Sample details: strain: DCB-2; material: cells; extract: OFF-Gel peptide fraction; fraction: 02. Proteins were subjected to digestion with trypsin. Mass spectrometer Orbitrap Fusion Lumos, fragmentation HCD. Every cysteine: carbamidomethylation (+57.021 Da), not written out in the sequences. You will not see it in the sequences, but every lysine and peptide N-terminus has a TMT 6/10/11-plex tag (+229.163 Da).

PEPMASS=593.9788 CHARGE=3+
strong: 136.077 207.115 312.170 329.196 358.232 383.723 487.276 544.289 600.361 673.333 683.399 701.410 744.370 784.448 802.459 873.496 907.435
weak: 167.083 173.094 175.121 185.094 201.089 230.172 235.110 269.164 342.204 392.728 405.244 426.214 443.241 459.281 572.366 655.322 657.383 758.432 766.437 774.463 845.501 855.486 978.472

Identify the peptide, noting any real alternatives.
QELTTAYAETNPGR
Est. probability: 99%

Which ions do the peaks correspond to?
[(136.08, "imm Y"), (173.09, "internal-TA"), (175.12, "y(1)"), (201.09, "internal-AE"), (207.12, "internal-AY-CO"), (230.17, "whole tag"), (235.11, "internal-AY"), (312.17, "y(3)-NH3"), (329.20, "y(3)"), (358.23, "b(1)"), (426.21, "y(4)-NH3"), (443.24, "y(4)"), (459.28, "a(2)"), (487.28, "b(2)"), (544.29, "y(5)"), (572.37, "a(3)"), (600.36, "b(3)"), (655.32, "y(6)-H2O"), (673.33, "y(6)"), (683.40, "b(4)-H2O"), (701.41, "b(4)"), (744.37, "y(7)"), (774.46, "a(5)"), (784.45, "b(5)-H2O"), (802.46, "b(5)"), (845.50, "a(6)"), (855.49, "b(6)-H2O"), (873.50, "b(6)"), (907.44, "y(8)"), (978.47, "y(9)")]

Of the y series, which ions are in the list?
y1, y3, y4, y5, y6, y7, y8 and y9.

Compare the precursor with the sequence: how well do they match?
Theory gives m/z 593.9740; the error is then +8.1 ppm.